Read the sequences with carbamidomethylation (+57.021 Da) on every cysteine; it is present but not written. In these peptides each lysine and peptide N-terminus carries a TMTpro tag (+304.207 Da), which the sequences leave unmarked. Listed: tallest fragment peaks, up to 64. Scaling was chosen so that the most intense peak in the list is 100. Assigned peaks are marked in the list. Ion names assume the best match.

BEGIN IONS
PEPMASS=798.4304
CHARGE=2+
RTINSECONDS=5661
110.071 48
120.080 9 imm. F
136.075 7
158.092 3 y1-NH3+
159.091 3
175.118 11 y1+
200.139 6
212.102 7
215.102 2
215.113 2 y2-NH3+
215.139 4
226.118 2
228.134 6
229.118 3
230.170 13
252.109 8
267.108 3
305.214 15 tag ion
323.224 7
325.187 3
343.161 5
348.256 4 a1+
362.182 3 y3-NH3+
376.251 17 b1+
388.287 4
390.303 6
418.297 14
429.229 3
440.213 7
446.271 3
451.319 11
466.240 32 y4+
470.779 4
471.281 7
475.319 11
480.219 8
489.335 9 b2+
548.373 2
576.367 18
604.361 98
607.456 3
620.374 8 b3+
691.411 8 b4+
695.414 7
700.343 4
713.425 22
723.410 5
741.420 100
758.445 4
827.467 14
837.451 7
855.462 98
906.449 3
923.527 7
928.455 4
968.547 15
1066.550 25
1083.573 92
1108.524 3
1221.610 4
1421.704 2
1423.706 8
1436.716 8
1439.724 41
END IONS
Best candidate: ALMAPNLDSFGR
Chance of being right: 90%
Modified residues: only the fixed ones
Calculated mass: 1594.8462 Da
Bonds covered: 6 of 11
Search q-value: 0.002

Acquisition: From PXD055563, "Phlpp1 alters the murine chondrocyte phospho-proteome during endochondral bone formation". The analysed material came from Mus musculus. The study asks whether the phosphatases Phlpp1 and Phlpp2 regulate endochondral ossification and how their loss changes chondrocyte signaling. Chondrocytes from wild type, Phlpp1-/-, Phlpp2-/- and Phlpp1/2 double knockout mice were profiled by TMTpro-multiplexed total and phospho-proteomics, alongside transcriptomics. Sample details: material: chondrocytes; extract: total protein (unenriched); fraction: 12. Proteolysis was carried out with trypsin. Instrument = Orbitrap Fusion Lumos.